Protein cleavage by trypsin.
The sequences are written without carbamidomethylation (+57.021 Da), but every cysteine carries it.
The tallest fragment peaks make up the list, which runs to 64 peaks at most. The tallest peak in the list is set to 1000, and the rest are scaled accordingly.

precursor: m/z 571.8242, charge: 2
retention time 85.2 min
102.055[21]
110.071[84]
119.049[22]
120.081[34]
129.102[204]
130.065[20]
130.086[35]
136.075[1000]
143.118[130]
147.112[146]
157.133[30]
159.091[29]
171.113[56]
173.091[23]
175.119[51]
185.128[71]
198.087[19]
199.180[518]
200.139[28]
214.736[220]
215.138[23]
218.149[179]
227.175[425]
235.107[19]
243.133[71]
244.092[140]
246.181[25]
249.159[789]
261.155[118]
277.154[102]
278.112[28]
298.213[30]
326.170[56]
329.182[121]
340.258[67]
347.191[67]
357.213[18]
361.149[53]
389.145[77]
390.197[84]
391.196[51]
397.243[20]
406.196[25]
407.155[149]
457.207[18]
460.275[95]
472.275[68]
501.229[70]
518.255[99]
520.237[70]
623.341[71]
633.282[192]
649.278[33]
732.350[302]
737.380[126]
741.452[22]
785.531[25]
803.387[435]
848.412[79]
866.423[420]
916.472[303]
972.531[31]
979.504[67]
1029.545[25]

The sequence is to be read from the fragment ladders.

Since the precursor at m/z 571.8242 has charge 2+, its neutral mass is 1141.634 Da.

With water plus a proton (19.018) as the starting point, the y ladder from the C-terminus reads:
y1 147.112: +128.094 = K
y ion 261.155: +114.043 = tentatively N, or G + G
y ion 390.197: +129.042 = E
y ion 518.255: +128.058 = Q
y ion 633.282: +115.027 = D
y ion 732.350: +99.068 = V
y ion 803.387: +71.037 = A
y ion 916.472: +113.085 = L/I
y ion 1029.545: +113.073 = L/I
Taking the last y ion from MH+ leaves 113.10 = L/I

b fragments, read from the N-terminus, starting with one proton (1.007):
b2 227.175: +226.168 = tentatively L/I + L/I
b3 340.258: +113.083 = L/I

From these steps alone: LLLAVDQE[gap 114.043]K. Mass does not tell L from I, so L stands for either.

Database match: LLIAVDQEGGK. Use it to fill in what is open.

The gap of 114.043 is GG, calculated 114.043.
The whole peptide comes to 1141.634 Da, against 1141.634 measured.

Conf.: almost certain
Peak identities:
102.055: immonium E
129.102: y1-H2O
130.086: y1-NH3
147.112: y1
199.180: a2
227.175: b2
244.092: int. EGG
261.155: y3
298.213: int. LIA
340.258: b3
390.197: y4
501.229: y5-NH3
518.255: y5
633.282: y6
732.350: y7
803.387: y8
916.472: y9
979.504: b10-NH3
1029.545: y10
Further peaks fit a co-eluting peptide: YIENYLEAK (2+), giving y2 218.149, b2 277.154, y3 347.191, b3 406.196, y4 460.275, b4 520.237, y5 623.341, y6 737.380, y7 866.423